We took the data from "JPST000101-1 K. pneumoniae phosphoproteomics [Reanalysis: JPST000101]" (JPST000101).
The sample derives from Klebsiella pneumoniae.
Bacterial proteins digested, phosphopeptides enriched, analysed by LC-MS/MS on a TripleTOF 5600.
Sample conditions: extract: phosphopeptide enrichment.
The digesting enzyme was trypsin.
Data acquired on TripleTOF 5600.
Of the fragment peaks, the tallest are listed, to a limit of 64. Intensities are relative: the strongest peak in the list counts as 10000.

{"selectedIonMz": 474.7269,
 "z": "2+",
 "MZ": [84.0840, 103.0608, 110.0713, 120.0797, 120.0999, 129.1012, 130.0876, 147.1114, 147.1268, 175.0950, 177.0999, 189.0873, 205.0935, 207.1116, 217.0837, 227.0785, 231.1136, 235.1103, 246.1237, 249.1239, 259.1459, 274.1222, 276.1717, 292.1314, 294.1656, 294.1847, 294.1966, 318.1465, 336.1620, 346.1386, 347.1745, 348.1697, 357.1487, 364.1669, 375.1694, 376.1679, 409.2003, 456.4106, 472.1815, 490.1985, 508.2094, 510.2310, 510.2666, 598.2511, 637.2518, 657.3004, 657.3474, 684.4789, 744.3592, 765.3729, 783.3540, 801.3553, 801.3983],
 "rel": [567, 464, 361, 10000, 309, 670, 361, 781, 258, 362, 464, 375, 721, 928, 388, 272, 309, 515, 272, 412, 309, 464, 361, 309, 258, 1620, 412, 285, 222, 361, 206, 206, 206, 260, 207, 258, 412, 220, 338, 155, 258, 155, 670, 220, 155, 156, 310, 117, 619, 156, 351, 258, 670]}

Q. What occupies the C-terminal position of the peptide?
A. It is lysine (K).

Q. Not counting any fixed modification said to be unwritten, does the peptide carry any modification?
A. No.

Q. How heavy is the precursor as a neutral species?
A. First m/z − 1.00728, then × 2: 947.439 Da.

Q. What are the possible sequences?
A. FGSFTDFK
Estimated probability: 0.95

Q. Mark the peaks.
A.
m/z 120.0797: F immonium
m/z 294.1847: y2
m/z 147.1114: y1
m/z 205.0935: b2
m/z 129.1012: y1-H2O
m/z 744.3592: y6
m/z 177.0999: a2
m/z 274.1222: b3-H2O
m/z 249.1239: internal-FT
m/z 409.2003: y3
m/z 130.0876: y1-NH3
m/z 276.1717: y2-H2O
m/z 783.3540: y7-H2O
m/z 231.1136: internal-FT-H2O
m/z 292.1314: b3
m/z 364.1669: y6-NH3++
m/z 637.2518: b6-H2O

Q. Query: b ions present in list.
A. b2 and b3.